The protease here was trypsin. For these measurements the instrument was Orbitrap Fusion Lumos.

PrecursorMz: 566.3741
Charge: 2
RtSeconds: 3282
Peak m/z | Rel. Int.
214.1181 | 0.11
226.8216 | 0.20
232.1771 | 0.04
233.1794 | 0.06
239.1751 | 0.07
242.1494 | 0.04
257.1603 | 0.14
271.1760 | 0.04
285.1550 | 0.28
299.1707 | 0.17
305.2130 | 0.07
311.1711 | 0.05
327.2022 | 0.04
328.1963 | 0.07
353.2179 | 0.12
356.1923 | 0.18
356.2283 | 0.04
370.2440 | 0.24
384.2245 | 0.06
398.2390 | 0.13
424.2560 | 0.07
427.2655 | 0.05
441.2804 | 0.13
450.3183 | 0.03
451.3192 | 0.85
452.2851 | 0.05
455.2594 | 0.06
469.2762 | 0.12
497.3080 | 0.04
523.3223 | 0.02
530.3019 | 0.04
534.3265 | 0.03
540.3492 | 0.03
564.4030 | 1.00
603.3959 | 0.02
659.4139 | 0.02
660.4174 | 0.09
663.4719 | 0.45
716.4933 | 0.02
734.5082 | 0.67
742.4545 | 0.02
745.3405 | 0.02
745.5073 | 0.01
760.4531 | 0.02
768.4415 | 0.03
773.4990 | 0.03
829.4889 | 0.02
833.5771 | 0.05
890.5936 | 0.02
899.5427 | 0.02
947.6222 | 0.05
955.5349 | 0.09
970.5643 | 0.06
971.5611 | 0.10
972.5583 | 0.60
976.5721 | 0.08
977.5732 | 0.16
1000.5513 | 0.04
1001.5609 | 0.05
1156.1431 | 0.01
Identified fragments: 451.3192 -> y1, 564.4030 -> y2, 663.4719 -> y3, 734.5082 -> y4, 833.5771 -> y5, 890.5936 -> y6, 947.6222 -> y7, 242.1494 -> b3, 299.1707 -> b4, 398.2390 -> b5, 469.2762 -> b6, 716.4933 -> y4-H2O, 271.1760 -> a4, 370.2440 -> a5, 441.2804 -> a6, 214.1181 -> internal GGV, 285.1550 -> internal AGGV, 327.2022 -> internal GVAV, 305.2130 -> intact tag
Top candidate: LAGGVAVIK(tmtpro), probability 99%
Molecular formula: C46[13C]7H95N11[15N]2O13
Error: -1.0 ppm
Explained intensity: 60%
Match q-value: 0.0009